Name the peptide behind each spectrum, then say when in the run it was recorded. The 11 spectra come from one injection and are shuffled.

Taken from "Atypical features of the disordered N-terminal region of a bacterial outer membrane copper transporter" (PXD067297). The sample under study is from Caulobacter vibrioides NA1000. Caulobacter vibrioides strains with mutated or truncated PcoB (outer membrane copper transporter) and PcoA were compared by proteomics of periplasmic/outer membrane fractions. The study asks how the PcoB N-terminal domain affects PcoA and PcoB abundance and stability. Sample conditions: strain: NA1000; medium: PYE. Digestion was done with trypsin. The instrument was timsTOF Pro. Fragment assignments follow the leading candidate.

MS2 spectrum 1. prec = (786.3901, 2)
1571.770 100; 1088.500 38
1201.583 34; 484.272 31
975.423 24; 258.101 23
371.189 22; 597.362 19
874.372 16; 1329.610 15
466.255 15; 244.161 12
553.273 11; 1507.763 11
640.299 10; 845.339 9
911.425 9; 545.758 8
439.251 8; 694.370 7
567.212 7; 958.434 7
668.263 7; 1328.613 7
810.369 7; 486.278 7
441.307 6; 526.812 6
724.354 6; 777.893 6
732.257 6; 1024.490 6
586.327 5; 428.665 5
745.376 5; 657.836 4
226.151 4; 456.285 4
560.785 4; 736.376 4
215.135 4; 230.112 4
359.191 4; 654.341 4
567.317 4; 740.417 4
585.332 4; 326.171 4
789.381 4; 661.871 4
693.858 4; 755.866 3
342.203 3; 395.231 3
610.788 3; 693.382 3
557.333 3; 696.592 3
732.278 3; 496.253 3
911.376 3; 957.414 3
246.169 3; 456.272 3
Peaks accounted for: 244.16 y2 +PK; 359.19 y3 +D; 496.25 y4 +H; 553.27 y5 +G; 640.30 y6 +S; 874.37 y8 +SM(ox); 975.42 y9 +T; 1088.50 y10 +L; 1201.58 y11 +L; 657.84 y12++ +L; 371.19 b4; 484.27 b5 +L; 597.36 b6 +L; 1328.61 b13; 810.37 y8-CH4SO; 957.41 y9-H2O; 230.11 a3; 1571.77 prec; 441.31 int. LLLT
Rank 1: DAALLLTSM(ox)SGHDPK
ID confidence: 0.99
Elution time: 27.1 minutes

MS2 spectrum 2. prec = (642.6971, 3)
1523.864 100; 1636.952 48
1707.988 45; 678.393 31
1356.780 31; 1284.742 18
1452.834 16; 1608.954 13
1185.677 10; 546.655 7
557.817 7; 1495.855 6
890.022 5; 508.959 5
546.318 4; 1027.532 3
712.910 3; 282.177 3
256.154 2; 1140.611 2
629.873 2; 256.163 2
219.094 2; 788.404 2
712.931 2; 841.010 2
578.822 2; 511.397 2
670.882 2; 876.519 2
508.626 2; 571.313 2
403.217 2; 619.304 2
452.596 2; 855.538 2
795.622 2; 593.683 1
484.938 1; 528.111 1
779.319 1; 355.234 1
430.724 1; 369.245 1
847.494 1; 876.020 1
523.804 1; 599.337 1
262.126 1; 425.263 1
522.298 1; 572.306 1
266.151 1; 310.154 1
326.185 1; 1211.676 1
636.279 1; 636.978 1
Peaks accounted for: 219.09 y2 +AE; 403.22 y4 +LA; 571.31 y6 +PA; 256.16 b3 +ALA; 369.25 b4 +L; 522.30 b10++; 557.82 b11++ +A; 1185.68 b12 +A; 1284.74 b13 +V; 678.39 b14++ +A; 1452.83 b15 +P; 1523.86 b16 +A; 1636.95 b17 +L; 1707.99 b18 +A; 890.02 b19++ +A; 1608.95 a17
Rank 1: ALALKPNPTHAAVAPALAAE
ID confidence: 0.99
Elution time: 32.3 minutes

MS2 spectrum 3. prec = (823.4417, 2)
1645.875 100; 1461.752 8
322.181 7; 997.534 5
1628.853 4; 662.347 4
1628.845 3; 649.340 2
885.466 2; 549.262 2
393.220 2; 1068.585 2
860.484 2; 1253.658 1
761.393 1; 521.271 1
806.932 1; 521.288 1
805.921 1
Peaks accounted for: 549.26 y5; 662.35 y6 +L; 860.48 y8 +VV; 997.53 y9 +H; 1068.59 y10 +A; 1253.66 y12 +QG; 1461.75 y14 +HA; 393.22 b4; 521.29 b5 +Q; 649.34 b7 +GA; 885.47 b9 +HV; 1645.88 prec
Rank 1: ALHAQGAHVVLSGTRE
ID confidence: 0.99
Elution time: 20.6 minutes

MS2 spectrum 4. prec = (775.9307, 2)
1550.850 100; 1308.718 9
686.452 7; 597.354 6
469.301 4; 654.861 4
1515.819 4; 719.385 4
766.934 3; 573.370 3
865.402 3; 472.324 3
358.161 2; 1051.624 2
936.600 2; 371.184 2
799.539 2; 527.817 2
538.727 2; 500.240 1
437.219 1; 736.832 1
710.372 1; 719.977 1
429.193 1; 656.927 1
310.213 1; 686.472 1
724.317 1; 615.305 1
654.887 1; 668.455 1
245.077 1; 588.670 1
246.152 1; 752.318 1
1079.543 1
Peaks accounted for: 246.15 y2 +AR; 472.32 y4 +II; 573.37 y5 +T; 686.45 y6 +L; 799.54 y7 +L; 936.60 y8 +H; 1051.62 y9 +D; 597.35 y11++ +AA; 1308.72 y12 +D; 654.86 y12++; 719.39 y13++ +Q(deam); 358.16 b3 +LQ(deam)D; 429.19 b4 +A; 500.24 b5 +A; 752.32 b7 +DH; 865.40 b8 +L; 1079.54 b10 +LT; 668.46 y6-H2O; 710.37 y13-H2O++; 766.93 prec-H2O++; 1550.85 prec
Rank 1: LQ(deam)DAADHLLTIIAR
ID confidence: 0.99
Elution time: 48.0 minutes

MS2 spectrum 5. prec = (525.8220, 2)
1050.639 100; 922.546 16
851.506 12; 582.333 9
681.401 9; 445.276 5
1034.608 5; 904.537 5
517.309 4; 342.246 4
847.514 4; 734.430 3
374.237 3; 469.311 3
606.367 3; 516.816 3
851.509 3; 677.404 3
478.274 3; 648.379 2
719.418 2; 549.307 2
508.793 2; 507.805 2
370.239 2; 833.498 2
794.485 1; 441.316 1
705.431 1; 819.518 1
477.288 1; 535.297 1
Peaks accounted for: 374.24 y4; 445.28 y5 +A; 582.33 y6 +H; 681.40 y7 +V; 794.49 y8 +I; 851.51 y9 +G; 922.55 y10 +A; 370.24 b4; 469.31 b5 +V; 606.37 b6 +H; 677.40 b7 +A; 734.43 b8 +G; 847.51 b9 +I; 904.54 b10 +G; 342.25 a4; 441.32 a5; 819.52 a9; 516.82 prec-H2O++; 517.31 prec-NH3++; 1050.64 prec
Rank 1: KAGIVHAGIGK
ID confidence: 0.99
Elution time: 16.4 minutes

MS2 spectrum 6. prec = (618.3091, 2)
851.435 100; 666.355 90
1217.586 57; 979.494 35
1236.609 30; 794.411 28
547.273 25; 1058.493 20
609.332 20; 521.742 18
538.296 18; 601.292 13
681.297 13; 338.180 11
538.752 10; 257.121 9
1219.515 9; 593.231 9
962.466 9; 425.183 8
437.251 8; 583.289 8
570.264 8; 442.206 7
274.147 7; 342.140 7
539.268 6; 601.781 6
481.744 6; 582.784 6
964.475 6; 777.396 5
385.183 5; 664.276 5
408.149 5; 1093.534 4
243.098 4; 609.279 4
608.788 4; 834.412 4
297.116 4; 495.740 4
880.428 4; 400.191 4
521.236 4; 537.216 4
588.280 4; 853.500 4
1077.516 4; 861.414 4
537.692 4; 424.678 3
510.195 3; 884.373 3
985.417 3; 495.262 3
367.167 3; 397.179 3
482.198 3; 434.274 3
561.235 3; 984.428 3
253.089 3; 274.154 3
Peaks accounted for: 338.18 y2 +YR; 437.25 y3 +V; 538.30 y4 +T; 609.33 y5 +A; 666.36 y6 +G; 794.41 y7 +Q; 851.44 y8 +G; 979.49 y9 +Q; 1093.53 y10 +N; 547.27 y10++; 582.78 y11++ +A; 257.12 b3 +AAN; 385.18 b4 +Q; 442.21 b5 +G; 570.26 b6 +Q; 777.40 y7-NH3; 834.41 y8-NH3; 962.47 y9-NH3; 481.74 y9-NH3++; 538.75 y10-NH3++; 367.17 b4-H2O; 425.18 b5-NH3; 609.28 b7-H2O; 681.30 b8-NH3; 880.43 b10-H2O; 583.29 y11++ isotope
Rank 1: AANQGQGATVYR
ID confidence: 0.99
Elution time: 15.7 minutes

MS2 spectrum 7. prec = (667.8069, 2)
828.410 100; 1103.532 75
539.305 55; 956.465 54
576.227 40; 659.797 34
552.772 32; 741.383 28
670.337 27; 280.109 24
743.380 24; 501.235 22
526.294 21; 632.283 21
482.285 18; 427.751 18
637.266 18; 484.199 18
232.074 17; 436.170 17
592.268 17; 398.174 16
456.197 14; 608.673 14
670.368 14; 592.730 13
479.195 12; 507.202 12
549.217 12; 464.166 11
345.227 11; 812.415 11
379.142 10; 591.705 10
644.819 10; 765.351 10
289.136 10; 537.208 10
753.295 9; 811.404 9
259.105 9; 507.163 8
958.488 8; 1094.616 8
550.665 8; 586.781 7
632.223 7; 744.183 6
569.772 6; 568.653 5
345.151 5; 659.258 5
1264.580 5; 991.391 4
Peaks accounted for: 345.23 y3 +VAR; 482.29 y4 +H; 539.31 y5 +G; 670.34 y6 +M; 741.38 y7 +A; 828.41 y8 +S; 956.47 y9 +Q; 1103.53 y10 +F; 632.28 y11++ +C(cam); 232.07 b2 +AC(cam); 379.14 b3 +F; 507.20 b4 +Q; 811.40 y8-NH3; 576.23 b5-H2O
Rank 1: AC(cam)FQSAMGHVAR
ID confidence: 0.99
Elution time: 22.4 minutes

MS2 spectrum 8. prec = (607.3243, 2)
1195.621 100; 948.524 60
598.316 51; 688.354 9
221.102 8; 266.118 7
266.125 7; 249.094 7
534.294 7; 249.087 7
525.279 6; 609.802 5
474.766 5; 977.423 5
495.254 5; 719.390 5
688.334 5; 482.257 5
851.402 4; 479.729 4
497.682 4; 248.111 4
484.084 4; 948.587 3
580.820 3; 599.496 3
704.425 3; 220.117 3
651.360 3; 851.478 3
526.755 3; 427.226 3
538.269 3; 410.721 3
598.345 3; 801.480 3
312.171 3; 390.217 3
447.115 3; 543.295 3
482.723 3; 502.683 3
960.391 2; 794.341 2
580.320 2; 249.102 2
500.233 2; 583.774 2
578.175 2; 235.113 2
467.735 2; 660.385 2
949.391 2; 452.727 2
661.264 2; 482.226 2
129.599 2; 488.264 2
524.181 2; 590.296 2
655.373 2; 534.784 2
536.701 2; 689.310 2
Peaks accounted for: 495.25 y4; 651.36 y5 +R; 851.48 y7 +TV; 948.52 y8 +P; 474.77 y8++; 543.30 y9++ +H; 266.13 b2 +QH; 719.39 b6; 534.29 y9-H2O++; 534.78 y9-NH3++; 248.11 b2-H2O; 249.10 b2-NH3; 525.28 b9-NH3++; 598.32 prec-H2O++
Rank 1: QHPTVRPHLE
ID confidence: 0.98
Elution time: 16.8 minutes

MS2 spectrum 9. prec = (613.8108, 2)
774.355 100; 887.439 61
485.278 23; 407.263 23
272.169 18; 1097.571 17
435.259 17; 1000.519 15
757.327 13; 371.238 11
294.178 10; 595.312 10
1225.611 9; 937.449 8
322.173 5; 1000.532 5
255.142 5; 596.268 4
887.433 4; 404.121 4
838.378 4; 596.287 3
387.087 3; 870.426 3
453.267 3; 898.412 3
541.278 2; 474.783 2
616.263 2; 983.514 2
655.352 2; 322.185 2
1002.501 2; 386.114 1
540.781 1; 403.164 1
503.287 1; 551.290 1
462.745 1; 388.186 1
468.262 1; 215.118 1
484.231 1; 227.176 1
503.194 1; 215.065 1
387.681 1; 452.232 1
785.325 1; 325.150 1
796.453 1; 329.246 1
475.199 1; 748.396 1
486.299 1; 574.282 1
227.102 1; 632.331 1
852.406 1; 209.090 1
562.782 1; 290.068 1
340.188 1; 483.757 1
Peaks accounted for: 272.17 y2 +PR; 371.24 y3 +V; 485.28 y4 +N; 774.36 y6 +C(cam)Q(deam); 387.68 y6++; 887.44 y7 +I; 1000.52 y8 +I; 1097.57 y9 +P; 227.10 b2 +EP; 340.19 b3 +I; 453.27 b4 +I; 255.14 y2-NH3; 468.26 y4-NH3; 757.33 y6-NH3; 870.43 y7-NH3; 983.51 y8-NH3; 540.78 y9-NH3++; 209.09 b2-H2O; 322.17 b3-H2O; 435.26 b4-H2O; 838.38 b7-H2O; 937.45 b8-H2O; 227.18 int. II; 403.16 int. IC(cam)Q(deam); 404.12 int. C(cam)Q(deam)N
Rank 1: EPIIC(cam)Q(deam)NVPR
ID confidence: 0.98
Elution time: 27.2 minutes

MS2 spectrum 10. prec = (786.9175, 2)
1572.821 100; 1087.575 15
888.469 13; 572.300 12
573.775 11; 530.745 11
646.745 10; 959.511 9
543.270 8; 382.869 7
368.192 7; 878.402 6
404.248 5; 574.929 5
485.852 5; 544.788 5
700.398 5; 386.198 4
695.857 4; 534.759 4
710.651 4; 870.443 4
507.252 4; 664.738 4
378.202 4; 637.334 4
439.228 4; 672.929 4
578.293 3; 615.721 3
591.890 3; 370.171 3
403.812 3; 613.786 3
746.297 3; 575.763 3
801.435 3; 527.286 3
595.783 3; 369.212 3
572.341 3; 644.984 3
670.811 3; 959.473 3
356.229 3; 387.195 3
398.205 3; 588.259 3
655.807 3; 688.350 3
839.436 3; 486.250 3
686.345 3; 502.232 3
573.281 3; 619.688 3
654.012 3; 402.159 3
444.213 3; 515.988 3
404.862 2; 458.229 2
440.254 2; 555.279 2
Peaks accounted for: 378.20 y4; 572.30 y6 +PP; 700.40 y7 +K; 801.44 y8 +T; 888.47 y9 +S; 959.51 y10 +A; 1087.58 y12 +GA; 637.33 y14++ +SV; 387.20 b4; 486.25 b5 +V; 543.27 b6 +G; 458.23 y5-NH3; 555.28 y6-NH3; 686.35 y15-NH3++; 1572.82 prec
Rank 1: AIDSVGAASTKPPSGSK
ID confidence: 0.99
Elution time: 18.1 minutes

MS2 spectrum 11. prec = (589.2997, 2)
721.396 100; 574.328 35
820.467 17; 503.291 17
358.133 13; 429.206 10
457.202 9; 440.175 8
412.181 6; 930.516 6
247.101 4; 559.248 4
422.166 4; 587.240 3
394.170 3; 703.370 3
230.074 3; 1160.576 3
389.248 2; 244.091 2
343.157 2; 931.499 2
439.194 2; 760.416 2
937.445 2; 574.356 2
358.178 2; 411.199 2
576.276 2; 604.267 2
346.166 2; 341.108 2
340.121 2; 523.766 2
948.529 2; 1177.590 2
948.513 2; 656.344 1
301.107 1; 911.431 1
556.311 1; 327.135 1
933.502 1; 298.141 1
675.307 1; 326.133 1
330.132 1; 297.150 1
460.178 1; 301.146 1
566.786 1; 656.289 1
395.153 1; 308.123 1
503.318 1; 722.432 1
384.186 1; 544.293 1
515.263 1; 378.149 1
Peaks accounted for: 389.25 y3 +LTR; 503.29 y4 +N; 574.33 y5 +A; 721.40 y6 +F; 820.47 y7 +V; 948.53 y8 +Q; 230.07 b3 +GGD; 358.13 b4 +Q; 457.20 b5 +V; 604.27 b6 +F; 675.31 b7 +A; 556.31 y5-H2O; 930.52 y8-H2O; 931.50 y8-NH3; 523.77 y9-NH3++; 340.12 b4-H2O; 341.11 b4-NH3; 439.19 b5-H2O; 440.18 b5-NH3; 587.24 b6-NH3; 429.21 a5; 576.28 a6; 1177.59 prec; 244.09 int. DQ; 343.16 int. DQV
Rank 1: GGDQVFANLTR
ID confidence: 0.99
Elution time: 31.3 minutes